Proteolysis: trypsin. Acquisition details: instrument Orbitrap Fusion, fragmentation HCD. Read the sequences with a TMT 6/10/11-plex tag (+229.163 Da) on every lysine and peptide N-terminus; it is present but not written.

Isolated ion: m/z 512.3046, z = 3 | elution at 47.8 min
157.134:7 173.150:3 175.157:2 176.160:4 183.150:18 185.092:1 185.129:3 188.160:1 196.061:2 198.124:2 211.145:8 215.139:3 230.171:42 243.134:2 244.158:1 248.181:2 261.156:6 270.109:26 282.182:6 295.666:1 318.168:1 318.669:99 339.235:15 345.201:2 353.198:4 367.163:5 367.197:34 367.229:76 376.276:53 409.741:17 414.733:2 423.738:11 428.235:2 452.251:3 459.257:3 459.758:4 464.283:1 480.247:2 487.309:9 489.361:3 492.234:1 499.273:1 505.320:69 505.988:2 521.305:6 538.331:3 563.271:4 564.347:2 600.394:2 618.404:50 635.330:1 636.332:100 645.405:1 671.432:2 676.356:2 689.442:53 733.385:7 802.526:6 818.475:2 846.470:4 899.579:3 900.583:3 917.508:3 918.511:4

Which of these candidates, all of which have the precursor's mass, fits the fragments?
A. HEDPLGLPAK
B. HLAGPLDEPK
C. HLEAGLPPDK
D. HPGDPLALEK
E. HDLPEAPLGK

Candidate D. Matched b and y ions: 2 for A, 2 for B, 2 for C, 18 for D and 2 for E.

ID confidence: 99%
Peak assignments:
m/z 376.276: y1 +K
m/z 505.320: y2 +E
m/z 618.404: y3 +L
m/z 689.442: y4 +A
m/z 802.526: y5 +L
m/z 899.579: y6 +P
m/z 367.229: b1 +H
m/z 464.283: b2 +P
m/z 521.305: b3 +G
m/z 261.156: b3^2+
m/z 636.332: b4 +D
m/z 318.669: b4^2+
m/z 733.385: b5 +P
m/z 367.197: b5^2+
m/z 846.470: b6 +L
m/z 423.738: b6^2+
m/z 917.508: b7 +A
m/z 459.257: b7^2+
m/z 487.309: y2-18
m/z 244.158: y2-18^2+
m/z 600.394: y3-18
m/z 671.432: y4-18
m/z 414.733: b6-18^2+
m/z 339.235: a1
m/z 818.475: a6
m/z 157.134: int LA-28
m/z 183.150: int PL-28
m/z 185.129: int LA
m/z 211.145: int PL
m/z 215.139: int LE-28
m/z 243.134: int LE
m/z 270.109: int PGD
m/z 282.182: int PLA
m/z 367.163: int PGDP
m/z 480.247: int PGDPL
m/z 230.171: whole tag
m/z 459.758: b7^2+ iso1
m/z 900.583: y6 iso1
m/z 918.511: b7 iso1